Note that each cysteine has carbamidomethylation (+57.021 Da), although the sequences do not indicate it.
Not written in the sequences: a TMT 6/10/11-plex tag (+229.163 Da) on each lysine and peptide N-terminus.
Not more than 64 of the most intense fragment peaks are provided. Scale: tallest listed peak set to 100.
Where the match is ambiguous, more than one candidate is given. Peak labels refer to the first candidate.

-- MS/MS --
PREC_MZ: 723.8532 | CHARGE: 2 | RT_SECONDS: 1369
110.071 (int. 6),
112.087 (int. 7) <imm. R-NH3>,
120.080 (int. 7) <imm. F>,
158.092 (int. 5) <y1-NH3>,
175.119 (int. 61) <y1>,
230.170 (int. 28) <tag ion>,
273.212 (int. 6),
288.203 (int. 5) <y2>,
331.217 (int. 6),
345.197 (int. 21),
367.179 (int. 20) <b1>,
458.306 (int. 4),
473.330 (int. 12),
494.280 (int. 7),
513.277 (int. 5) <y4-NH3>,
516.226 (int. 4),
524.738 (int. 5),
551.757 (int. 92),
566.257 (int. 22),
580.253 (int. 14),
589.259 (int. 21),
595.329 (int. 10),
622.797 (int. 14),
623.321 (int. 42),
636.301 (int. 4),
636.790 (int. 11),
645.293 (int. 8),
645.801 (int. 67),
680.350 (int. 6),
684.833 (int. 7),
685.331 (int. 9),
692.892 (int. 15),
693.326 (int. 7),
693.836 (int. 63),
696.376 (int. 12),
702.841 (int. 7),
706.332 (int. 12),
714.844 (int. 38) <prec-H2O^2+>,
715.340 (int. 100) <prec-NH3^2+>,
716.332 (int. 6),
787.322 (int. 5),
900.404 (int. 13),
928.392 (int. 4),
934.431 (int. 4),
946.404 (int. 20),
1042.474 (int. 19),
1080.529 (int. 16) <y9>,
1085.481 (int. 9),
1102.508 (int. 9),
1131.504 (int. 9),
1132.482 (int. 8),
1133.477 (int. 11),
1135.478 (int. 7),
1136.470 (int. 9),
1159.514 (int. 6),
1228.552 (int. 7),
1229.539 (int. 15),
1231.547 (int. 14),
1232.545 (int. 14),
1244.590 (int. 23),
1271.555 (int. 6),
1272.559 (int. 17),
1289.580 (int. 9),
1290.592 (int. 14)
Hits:
1. DSGFQMNQLR plus a sodium ion in place of a proton (+21.982 Da), site not determined (0.40)

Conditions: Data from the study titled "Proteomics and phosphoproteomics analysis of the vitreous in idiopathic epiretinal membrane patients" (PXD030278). The sample material stems from Homo sapiens. Experimental condition: material: vitreous humor. Protein cleavage by trypsin. Acquisition: HCD on Orbitrap Exploris 480.